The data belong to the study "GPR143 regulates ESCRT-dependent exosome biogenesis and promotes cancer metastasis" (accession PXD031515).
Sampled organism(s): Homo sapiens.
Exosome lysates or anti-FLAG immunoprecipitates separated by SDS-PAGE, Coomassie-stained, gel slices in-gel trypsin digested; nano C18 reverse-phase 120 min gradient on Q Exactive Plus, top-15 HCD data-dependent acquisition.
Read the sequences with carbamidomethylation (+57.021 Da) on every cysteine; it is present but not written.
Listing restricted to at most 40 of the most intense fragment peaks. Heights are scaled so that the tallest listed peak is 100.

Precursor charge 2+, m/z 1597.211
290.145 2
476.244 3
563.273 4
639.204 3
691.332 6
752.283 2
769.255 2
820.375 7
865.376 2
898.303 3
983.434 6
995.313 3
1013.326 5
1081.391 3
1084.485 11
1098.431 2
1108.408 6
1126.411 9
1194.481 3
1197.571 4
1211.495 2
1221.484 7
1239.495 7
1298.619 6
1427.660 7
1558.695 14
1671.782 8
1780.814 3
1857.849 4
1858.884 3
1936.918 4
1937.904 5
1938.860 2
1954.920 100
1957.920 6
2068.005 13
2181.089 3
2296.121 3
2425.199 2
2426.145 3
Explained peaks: 290.145 = y2 | 476.244 = y4 | 563.273 = y5 | 691.332 = y6 | 769.255 = b7 | 820.375 = y7 | 898.303 = b8 | 983.434 = y8 | 995.313 = b9-H2O | 1013.326 = b9 | 1084.485 = y9 | 1098.431 = a10 | 1108.408 = b10-H2O | 1126.411 = b10 | 1197.571 = y10 | 1211.495 = a11 | 1221.484 = b11-H2O | 1239.495 = b11 | 1298.619 = y11 | 1427.660 = y12 | 1558.695 = y13 | 1671.782 = y14 | 1857.849 = y15 | 1936.918 = y16-H2O | 1937.904 = y16-NH3 | 1954.920 = y16 | 2068.005 = y17 | 2181.089 = y18 | 2296.121 = y19
Matches:
#1 GMGESCFEDLLPWLMETLTYEQSSVDR (0.99)
Modified residues: only the fixed ones; Molecular formula: C138H209N33O48S3; Share of listed intensity explained: 89%; Backbone bonds with an ion: 18 of 26; From protein: Stalled ribosome sensor GCN1 (GCN1, Q92616); Protein positions: 1687-1713